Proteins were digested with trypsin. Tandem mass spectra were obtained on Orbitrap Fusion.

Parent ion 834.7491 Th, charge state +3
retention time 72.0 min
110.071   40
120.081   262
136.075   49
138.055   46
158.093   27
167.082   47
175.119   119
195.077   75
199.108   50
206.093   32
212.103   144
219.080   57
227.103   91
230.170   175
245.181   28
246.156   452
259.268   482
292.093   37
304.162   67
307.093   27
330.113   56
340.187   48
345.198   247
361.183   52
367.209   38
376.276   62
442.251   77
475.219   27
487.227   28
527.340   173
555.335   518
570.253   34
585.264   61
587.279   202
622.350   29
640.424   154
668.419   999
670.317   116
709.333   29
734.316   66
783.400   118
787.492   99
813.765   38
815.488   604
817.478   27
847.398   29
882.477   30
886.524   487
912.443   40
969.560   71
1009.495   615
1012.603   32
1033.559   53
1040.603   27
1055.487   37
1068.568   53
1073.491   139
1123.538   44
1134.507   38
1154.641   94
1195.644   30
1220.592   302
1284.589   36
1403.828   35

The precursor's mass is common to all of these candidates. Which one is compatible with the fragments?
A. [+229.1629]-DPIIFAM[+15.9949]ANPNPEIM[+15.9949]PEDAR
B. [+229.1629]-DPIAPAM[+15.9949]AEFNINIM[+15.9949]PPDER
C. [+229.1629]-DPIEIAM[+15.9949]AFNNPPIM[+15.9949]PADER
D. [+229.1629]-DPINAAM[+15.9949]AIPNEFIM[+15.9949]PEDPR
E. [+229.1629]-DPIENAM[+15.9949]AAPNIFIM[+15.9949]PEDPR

Answer: A

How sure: 99%
Peaks accounted for: 175.119: y1, 246.156: y2, 361.183: y3, 587.279: y5, 734.316: y6, 847.398: y7, 1073.491: y9, 1284.589: y11, 345.198: b1, 442.251: b2, 555.335: b3, 668.419: b4, 815.488: b5, 886.524: b6, 1033.559: b7, 158.093: y1-NH3, 570.253: y5-NH3, 670.317: y6-CH4SO, 783.400: y7-CH4SO, 912.443: y8-CH4SO, 1009.495: y9-CH4SO, 1055.487: y9-H2O, 1123.538: y10-CH4SO, 585.264: y10-H2O(2+), 1220.592: y11-CH4SO, 969.560: b7-CH4SO, 1040.603: b8-CH4SO, 1154.641: b9-CH4SO, 527.340: a3, 640.424: a4, 787.492: a5, 199.108: int. PE-CO, 212.103: int. NP, 219.080: int. AM[+15.9949], 227.103: int. PE, 340.187: int. PEI, 120.081: immonium F, 230.170: whole tag